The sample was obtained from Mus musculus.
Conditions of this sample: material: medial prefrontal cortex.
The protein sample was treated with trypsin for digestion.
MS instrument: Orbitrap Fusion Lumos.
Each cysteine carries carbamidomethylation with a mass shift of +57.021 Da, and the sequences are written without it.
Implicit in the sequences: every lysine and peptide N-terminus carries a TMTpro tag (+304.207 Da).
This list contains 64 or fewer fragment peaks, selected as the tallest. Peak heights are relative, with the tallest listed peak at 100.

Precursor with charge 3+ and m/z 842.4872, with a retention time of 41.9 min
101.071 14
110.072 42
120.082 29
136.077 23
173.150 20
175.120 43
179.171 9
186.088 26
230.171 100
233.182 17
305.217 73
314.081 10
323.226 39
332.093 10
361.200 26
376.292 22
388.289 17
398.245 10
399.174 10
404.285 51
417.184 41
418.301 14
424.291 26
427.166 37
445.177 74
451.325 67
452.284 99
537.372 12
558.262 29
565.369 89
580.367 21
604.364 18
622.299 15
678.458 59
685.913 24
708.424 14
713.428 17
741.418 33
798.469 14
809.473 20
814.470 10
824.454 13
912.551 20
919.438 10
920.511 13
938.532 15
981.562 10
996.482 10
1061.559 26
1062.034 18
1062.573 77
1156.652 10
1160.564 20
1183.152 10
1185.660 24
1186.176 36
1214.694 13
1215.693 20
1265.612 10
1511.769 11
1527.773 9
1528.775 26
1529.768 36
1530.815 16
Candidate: FLIYAQDKETQEK (0.99)
Bonds covered: 9 of 12; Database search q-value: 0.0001; Stretches of unproven order: Y4-A5, Q6-D7, K8-E9
Interpreted peaks:
101.071 14 imm(Q)
110.072 42 unassigned
120.082 29 imm(F)
136.077 23 imm(Y)
173.150 20 unassigned
175.120 43 unassigned
179.171 9 unassigned
186.088 26 unassigned
230.171 100 unassigned
233.182 17 unassigned
305.217 73 whole tag
314.081 10 unassigned
323.226 39 unassigned
332.093 10 unassigned
361.200 26 unassigned
376.292 22 unassigned
388.289 17 unassigned
398.245 10 unassigned
399.174 10 unassigned
404.285 51 unassigned
417.184 41 unassigned
418.301 14 unassigned
424.291 26 a1
427.166 37 unassigned
445.177 74 unassigned
451.325 67 y1
452.284 99 b1
537.372 12 a2
558.262 29 unassigned
565.369 89 b2
580.367 21 y2
604.364 18 unassigned
622.299 15 unassigned
678.458 59 b3
685.913 24 y6++
708.424 14 y3
713.428 17 unassigned
741.418 33 unassigned
798.469 14 unassigned
809.473 20 y4
814.470 10 unassigned
824.454 13 unassigned
912.551 20 b5
919.438 10 unassigned
920.511 13 y5-H2O
938.532 15 unassigned
981.562 10 unassigned
996.482 10 unassigned
1061.559 26 unassigned
1062.034 18 unassigned
1062.573 77 unassigned
1156.652 10 unassigned
1160.564 20 unassigned
1183.152 10 unassigned
1185.660 24 unassigned
1186.176 36 unassigned
1214.694 13 unassigned
1215.693 20 unassigned
1265.612 10 unassigned
1511.769 11 unassigned
1527.773 9 unassigned
1528.775 26 unassigned
1529.768 36 unassigned
1530.815 16 unassigned